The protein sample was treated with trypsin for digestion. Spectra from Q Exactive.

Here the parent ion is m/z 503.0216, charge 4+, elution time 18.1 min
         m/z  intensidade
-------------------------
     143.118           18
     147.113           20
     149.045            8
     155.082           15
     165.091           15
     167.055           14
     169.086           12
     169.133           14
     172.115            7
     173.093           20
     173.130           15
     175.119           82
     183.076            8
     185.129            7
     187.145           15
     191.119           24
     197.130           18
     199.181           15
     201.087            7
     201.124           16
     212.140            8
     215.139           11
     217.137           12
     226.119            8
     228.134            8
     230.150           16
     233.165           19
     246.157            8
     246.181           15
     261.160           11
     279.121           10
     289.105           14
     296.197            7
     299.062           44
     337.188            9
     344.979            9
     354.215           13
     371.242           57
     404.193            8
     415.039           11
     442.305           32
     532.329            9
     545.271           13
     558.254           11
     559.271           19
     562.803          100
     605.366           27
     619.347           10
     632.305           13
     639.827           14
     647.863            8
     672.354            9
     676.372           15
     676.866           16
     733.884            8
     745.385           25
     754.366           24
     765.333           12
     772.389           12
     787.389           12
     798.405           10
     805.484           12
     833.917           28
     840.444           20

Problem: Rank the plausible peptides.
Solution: ITKAEDGGIGARGPWEPVR
Reliability: almost certain

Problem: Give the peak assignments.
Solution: 562.803 [y10²⁺]; 175.119 [y1]; 371.242 [y3]; 833.917 [y16²⁺]; 754.366 [b8-H2O]; 840.444 [y7]; 197.130 [b2-H2O]; 676.372 [y13²⁺]; 187.145 [a2]; 354.215 [y3-NH3]; 772.389 [b8]; 215.139 [b2]; 619.347 [y11²⁺]; 798.405 [y15²⁺]; 733.884 [y14²⁺]; 228.134 [internal-GGI]; 647.863 [y12²⁺]

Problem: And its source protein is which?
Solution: Putative Nitrite oxidoreductase, alpha subunit (NITMOv2_4033, A0A0K2GIJ5), residues 1102 to 1120 (not unique: other genes encoding it, 4).

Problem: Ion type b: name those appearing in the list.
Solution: b2 and b8.

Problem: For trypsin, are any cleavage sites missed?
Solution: 2 (after K3 and R12).